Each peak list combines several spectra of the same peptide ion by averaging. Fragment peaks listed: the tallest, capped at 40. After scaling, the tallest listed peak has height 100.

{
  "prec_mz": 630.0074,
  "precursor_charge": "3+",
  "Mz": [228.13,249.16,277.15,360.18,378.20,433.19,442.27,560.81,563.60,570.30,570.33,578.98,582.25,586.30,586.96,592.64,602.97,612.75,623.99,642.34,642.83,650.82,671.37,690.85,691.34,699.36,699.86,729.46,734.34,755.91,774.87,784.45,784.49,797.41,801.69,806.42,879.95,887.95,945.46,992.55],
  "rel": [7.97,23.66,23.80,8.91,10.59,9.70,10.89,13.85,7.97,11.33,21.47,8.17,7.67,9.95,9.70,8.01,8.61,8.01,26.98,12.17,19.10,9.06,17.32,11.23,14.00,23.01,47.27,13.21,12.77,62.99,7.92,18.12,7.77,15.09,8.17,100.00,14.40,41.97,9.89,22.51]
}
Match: LYTLNYQAHLTGAPVAR, 99%
Formula: C86H134N24O24; Theoretical neutral mass: 1887.0003 Da; Explained intensity: 71%; Order taken from the database: A8-H9, G12-A13, P14-R17
Annotated peaks: internal LN = 228.13, a2 = 249.16, b2 = 277.15, b3-18 = 360.18, b3 = 378.20, y4 = 442.27, y11^2 = 560.81, y6 = 570.33, parent-18^3 = 623.99, y12^2 = 642.34, y12^2 13C = 642.83, b11-18^2 = 650.82, y7 = 671.37, y13-17^2 = 690.85, y13-17^2 13C = 691.34, y13^2 = 699.36, y14^2 = 755.91, y8 = 784.45, y15-18^2 = 797.41, y15^2 = 806.42, y16^2 = 887.95, y10 = 992.55

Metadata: The sample comes from Zea mays. Precursors were fragmented using CID.